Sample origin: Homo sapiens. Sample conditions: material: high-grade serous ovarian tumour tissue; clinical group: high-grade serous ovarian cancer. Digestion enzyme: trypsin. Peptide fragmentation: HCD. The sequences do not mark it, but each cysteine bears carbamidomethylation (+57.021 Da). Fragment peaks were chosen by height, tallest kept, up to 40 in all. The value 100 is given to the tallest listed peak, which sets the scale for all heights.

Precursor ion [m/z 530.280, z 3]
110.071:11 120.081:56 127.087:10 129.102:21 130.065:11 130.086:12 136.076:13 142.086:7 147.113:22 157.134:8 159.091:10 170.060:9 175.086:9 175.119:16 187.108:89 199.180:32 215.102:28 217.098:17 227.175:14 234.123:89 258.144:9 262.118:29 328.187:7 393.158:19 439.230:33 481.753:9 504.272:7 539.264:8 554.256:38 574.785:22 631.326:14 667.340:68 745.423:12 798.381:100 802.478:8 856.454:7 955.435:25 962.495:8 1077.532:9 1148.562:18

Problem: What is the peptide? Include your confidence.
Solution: DVIIADCGKIEVEK
Confidence: 0.99

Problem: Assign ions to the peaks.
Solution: y(1) = 147.113 | y(4) = 504.272 | y(8) = 962.495 | y(8) 2+ = 481.753 | y(9) = 1077.532 | y(9) 2+ = 539.264 | y(10) = 1148.562 | y(10) 2+ = 574.785 | y(11) 2+ = 631.326 | b(2) = 215.102 | b(3) = 328.187 | y(1)-H2O = 129.102 | y(1)-NH3 = 130.086 | y(2)-H2O = 258.144 | a(2) = 187.108

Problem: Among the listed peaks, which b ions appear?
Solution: b2 and b3.

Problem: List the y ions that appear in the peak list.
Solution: y1, y4, y8, y9, y10 and y11.

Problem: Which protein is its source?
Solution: Peptidyl-prolyl cis-trans isomerase B (PPIB, P23284), residues 196 to 209.

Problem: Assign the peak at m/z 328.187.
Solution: The m/z 328.187 peak is b(3), meaning the first 3 residues (DVI), charge 1+.